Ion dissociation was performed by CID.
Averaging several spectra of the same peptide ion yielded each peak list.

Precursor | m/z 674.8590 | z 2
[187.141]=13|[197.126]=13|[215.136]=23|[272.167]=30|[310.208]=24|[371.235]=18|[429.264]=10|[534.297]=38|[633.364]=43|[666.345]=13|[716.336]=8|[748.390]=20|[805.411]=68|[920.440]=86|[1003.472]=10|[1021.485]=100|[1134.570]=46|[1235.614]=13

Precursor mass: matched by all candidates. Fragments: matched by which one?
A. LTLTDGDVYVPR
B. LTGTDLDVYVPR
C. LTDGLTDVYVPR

A, i.e. LTLTDGDVYVPR. Match counts for b and y ions: 13 for A, 9 for B and 9 for C.

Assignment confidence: 99%
Fragment matches:
- a2, 187.141
- b2-H2O, 197.126
- b2, 215.136
- y2, 272.167
- b3-H2O, 310.208
- y3, 371.235
- b4, 429.264
- y4, 534.297
- y5, 633.364
- parent-NH3²⁺, 666.345
- b7, 716.336
- y6, 748.390
- y7, 805.411
- y8, 920.440
- y9-H2O, 1003.472
- y9, 1021.485
- y10, 1134.570
- y11, 1235.614